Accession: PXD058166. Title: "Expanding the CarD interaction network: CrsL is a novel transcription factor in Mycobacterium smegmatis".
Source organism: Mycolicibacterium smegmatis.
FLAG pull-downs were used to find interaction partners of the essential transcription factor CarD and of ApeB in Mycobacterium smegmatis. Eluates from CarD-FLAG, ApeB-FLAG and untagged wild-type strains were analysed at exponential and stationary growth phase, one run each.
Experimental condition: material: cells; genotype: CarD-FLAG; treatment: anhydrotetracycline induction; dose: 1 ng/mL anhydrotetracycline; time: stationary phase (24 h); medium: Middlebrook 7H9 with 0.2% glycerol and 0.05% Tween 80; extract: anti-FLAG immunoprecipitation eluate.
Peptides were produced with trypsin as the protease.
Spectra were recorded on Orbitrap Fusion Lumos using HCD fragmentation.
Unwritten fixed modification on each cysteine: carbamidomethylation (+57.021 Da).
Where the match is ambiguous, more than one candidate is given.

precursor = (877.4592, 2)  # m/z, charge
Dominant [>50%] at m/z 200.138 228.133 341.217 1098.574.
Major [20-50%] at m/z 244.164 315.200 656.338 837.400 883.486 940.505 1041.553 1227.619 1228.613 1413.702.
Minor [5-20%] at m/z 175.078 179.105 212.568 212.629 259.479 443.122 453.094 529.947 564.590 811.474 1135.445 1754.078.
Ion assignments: 244.164 = y2 | 315.200 = y3 | 883.486 = y9 | 940.505 = y10 | 1041.553 = y11 | 1098.574 = y12 | 1227.619 = y13 | 1413.702 = y14 | 228.133 = b2 | 341.217 = b3 | 656.338 = b5 | 200.138 = a2 | 1228.613 = y13 M+1
Potential peptides:
- NLLWEGTGPDTAALAPK (prob. 0.99)
PTMs: none; Calculated monoisotopic mass: 1752.9046 Da; Precursor mass error: -0.5 ppm; Explained intensity: 71%; Cleavages seen: 9 of 16; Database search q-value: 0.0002; Neutral mass: 1752.904 Da; Order not fixed by the main ion series: N1-L2, P9-L14, P16-K17